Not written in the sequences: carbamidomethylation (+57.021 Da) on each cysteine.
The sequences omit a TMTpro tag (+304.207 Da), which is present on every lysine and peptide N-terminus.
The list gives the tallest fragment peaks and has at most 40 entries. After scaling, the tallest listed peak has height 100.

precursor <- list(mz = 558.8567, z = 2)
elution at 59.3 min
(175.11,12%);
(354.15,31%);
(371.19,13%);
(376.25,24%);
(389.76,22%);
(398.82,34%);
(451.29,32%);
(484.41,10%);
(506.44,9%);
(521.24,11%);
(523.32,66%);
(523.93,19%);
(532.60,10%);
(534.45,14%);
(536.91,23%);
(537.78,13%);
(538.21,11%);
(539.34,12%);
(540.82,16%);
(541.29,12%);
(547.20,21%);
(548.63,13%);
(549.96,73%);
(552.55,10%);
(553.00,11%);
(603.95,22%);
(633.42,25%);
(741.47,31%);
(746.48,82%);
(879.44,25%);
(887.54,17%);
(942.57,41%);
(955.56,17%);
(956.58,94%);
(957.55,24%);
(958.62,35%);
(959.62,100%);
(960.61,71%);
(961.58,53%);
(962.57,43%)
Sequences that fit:
1. AGTVLPVR	0.99
Chemical formula: C44[13C]7H90N12[15N]2O13
Theoretical neutral mass: 1115.6987 Da
Precursor error: +0.1 ppm
Intensity explained: 28%
Backbone bonds with an ion: 5 of 7
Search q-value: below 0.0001
Residues whose order the peaks leave open: G2-T3, P6-V7
Peak labels: 175.11 -> y1, 371.19 -> y3 or y7++, 376.25 -> b1, 484.41 -> y4, 506.44 -> a3, 534.45 -> b3, 549.96 -> parent-H2O++, 633.42 -> b4, 741.47 -> y7, 746.48 -> b5, 942.57 -> b7

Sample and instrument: The sample was prepared from Streptomyces formicae. Recorded for this sample: material: whole-cell biomass; medium: SFM agar; time: 5 days growth. Digestion: trypsin. Fragmentation by CID; spectra measured on Orbitrap Eclipse. MS2 resolution: low (0.5 m/z tolerance).